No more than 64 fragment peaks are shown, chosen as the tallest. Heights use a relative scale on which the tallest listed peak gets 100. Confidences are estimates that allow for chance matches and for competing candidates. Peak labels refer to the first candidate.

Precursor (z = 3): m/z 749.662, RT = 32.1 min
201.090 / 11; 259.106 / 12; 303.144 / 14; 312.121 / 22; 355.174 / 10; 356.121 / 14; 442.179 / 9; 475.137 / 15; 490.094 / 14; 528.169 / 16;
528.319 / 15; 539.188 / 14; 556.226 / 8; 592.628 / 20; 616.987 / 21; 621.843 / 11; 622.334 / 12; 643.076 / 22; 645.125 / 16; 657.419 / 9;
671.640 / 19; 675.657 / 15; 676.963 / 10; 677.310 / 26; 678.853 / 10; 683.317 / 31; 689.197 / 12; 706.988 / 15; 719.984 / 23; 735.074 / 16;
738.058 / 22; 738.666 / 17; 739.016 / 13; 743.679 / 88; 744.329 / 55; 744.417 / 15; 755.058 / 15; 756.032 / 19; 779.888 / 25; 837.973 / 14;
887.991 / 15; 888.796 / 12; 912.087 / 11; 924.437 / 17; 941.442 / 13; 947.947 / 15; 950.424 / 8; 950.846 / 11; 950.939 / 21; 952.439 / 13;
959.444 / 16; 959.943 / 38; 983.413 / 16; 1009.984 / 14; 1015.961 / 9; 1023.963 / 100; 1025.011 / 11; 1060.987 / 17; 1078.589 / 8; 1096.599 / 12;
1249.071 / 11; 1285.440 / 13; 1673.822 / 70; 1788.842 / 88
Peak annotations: 1023.96 = y17²⁺; 1788.84 = y15; 743.68 = precursor-H2O³⁺; 1673.82 = y14; 779.89 = y13²⁺; 312.12 = b3-H2O; 950.94 = y16-NH3²⁺; 959.44 = y16²⁺; 539.19 = internal EMYD; 201.09 = b2; 950.42 = y16-H2O²⁺; 1078.59 = y9
Possible identities: {"EAEEDDGEMYDEFGNLKKK": "good"}
Modifications: none | Calculated mass: 2245.9685 Da | Explained intensity: 36% | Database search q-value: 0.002 | Residues whose order the peaks leave open: E1-A2, G7-Y10, D11-K19

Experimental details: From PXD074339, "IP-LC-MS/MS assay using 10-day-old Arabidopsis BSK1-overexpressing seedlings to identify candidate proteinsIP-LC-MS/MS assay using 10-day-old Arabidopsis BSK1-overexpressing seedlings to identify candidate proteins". Biological source: Arabidopsis thaliana. Sample conditions: material: seedlings; time: 10 days; extract: anti-GFP immunoprecipitation. Enzyme: trypsin. Fragmentation was carried out by CID, with timsTOF Pro as the instrument.